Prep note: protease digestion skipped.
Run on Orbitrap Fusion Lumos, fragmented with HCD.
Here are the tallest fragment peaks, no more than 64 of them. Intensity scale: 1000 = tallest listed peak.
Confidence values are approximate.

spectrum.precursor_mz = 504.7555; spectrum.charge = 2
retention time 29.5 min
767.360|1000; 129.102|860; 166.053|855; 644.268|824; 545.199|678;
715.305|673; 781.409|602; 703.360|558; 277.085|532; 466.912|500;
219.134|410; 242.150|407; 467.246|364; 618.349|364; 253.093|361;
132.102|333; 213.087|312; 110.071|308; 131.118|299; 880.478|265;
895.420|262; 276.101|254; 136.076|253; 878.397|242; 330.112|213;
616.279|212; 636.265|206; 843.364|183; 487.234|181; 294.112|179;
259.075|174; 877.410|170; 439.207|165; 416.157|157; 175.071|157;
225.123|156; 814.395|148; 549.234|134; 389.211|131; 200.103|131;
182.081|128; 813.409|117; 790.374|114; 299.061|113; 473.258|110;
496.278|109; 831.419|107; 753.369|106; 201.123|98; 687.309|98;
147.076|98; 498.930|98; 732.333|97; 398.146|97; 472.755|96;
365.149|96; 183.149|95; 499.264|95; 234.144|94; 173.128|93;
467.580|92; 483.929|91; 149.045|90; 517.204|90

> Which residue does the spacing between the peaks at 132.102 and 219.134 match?
For a gap of 87.032, the match is serine (S), with residue mass 87.032.

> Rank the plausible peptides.
LQKM(ox)GESSL
Probability: 99%

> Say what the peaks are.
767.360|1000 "y7"; 129.102|860 "unknown"; 166.053|855 "unknown"; 644.268|824 "unknown"; 545.199|678 "unknown";
715.305|673 "unknown"; 781.409|602 "unknown"; 703.360|558 "y7-CH4SO"; 277.085|532 "unknown"; 466.912|500 "unknown";
219.134|410 "y2"; 242.150|407 "b2"; 467.246|364 "unknown"; 618.349|364 "unknown"; 253.093|361 "unknown";
132.102|333 "y1"; 213.087|312 "unknown"; 110.071|308 "unknown"; 131.118|299 "unknown"; 880.478|265 "unknown";
895.420|262 "y8"; 276.101|254 "unknown"; 136.076|253 "unknown"; 878.397|242 "y8-NH3"; 330.112|213 "unknown";
616.279|212 "unknown"; 636.265|206 "unknown"; 843.364|183 "unknown"; 487.234|181 "unknown"; 294.112|179 "unknown";
259.075|174 "unknown"; 877.410|170 "b8"; 439.207|165 "b8(2+)"; 416.157|157 "unknown"; 175.071|157 "unknown";
225.123|156 "b2-NH3"; 814.395|148 "unknown"; 549.234|134 "unknown"; 389.211|131 "unknown"; 200.103|131 "unknown";
182.081|128 "unknown"; 813.409|117 "b8-CH4SO"; 790.374|114 "b7"; 299.061|113 "unknown"; 473.258|110 "p-CH4SO(2+) M+1";
496.278|109 "unknown"; 831.419|107 "y8-CH4SO"; 753.369|106 "unknown"; 201.123|98 "y2-H2O"; 687.309|98 "unknown";
147.076|98 "unknown"; 498.930|98 "unknown"; 732.333|97 "unknown"; 398.146|97 "unknown"; 472.755|96 "p-CH4SO(2+)";
365.149|96 "unknown"; 183.149|95 "unknown"; 499.264|95 "unknown"; 234.144|94 "unknown"; 173.128|93 "unknown";
467.580|92 "unknown"; 483.929|91 "unknown"; 149.045|90 "unknown"; 517.204|90 "unknown"

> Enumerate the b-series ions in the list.
b2, b7 and b8.